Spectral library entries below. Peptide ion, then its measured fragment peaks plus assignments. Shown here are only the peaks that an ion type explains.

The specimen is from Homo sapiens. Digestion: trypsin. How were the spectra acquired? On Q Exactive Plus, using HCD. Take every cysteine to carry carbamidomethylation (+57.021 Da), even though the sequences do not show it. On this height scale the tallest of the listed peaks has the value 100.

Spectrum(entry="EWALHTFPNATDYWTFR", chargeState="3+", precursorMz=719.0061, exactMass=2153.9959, peaks=[(102.06, 14, "a1"), (110.07, 58, "immonium H"), (120.08, 89, "immonium F"), (136.08, 98, "immonium Y"), (157.13, 14, "internal AL-CO"), (158.09, 10, "y1-NH3"), (159.09, 62, "immonium W"), (175.12, 45, "y1"), (185.13, 12, "internal AL"), (199.07, 8, "internal TD-H2O"), (212.10, 50, "internal PN"), (217.08, 10, "internal TD"), (221.13, 10, "internal TF-CO"), (239.11, 18, "internal HT"), (249.12, 9, "internal TF"), (251.15, 11, "internal LH"), (283.14, 19, "internal PNA"), (288.13, 21, "a2"), (298.12, 27, "b2-H2O"), (305.16, 9, "y4 2+"), (322.19, 29, "y2"), (369.16, 13, "b3-H2O"), (423.23, 61, "y3"), (575.27, 9, "b10-H2O 2+"), (591.30, 13, "y4-H2O"), (609.31, 84, "y4"), (619.30, 23, "b5-H2O"), (637.31, 11, "b5"), (738.35, 15, "b6"), (772.38, 100, "y5"), (867.41, 48, "b7-H2O"), (885.43, 14, "b7"), (887.40, 79, "y6"), (988.45, 47, "y7"), (1059.49, 24, "y8"), (1078.51, 16, "b9-H2O"), (1173.52, 12, "y9"), (1270.59, 14, "y10")])
Est. probability: 99%